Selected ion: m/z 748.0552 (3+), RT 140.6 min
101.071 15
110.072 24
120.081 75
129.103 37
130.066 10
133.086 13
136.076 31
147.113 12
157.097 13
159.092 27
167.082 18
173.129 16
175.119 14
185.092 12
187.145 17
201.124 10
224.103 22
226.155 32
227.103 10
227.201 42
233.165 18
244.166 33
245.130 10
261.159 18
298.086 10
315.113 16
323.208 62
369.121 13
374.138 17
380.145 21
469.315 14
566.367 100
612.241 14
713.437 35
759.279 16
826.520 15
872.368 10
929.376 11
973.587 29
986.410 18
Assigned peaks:
147.113  y1
244.166  y2
469.315  y4
566.367  y5
713.437  y6
826.520  y7
973.587  y8
315.113  b2
612.241  b5
759.279  b6
872.368  b7
986.410  b9
129.103  y1-H2O
226.155  y2-H2O
157.097  internal PS-CO
167.082  internal PS-H2O
185.092  internal PS
227.103  internal PE
233.165  internal FI-CO
245.130  internal FP
261.159  internal FI
323.208  internal PPK
374.138  internal PEM[+15.9949]
120.081  immonium F
Proposed peptide: [+57.0215]-C[+57.0215]PAPEM[+15.9949]LGGPSVFIFPPKPK
P(correct): 60%
Measured neutral mass: 2241.144 Da

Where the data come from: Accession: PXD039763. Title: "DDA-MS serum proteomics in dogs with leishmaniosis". Material from Canis lupus familiaris was analysed. Experimental condition: material: serum; extract: SCX elution 100 mM NH4HCO3. The sample was digested using trypsin. Measured on Q Exactive.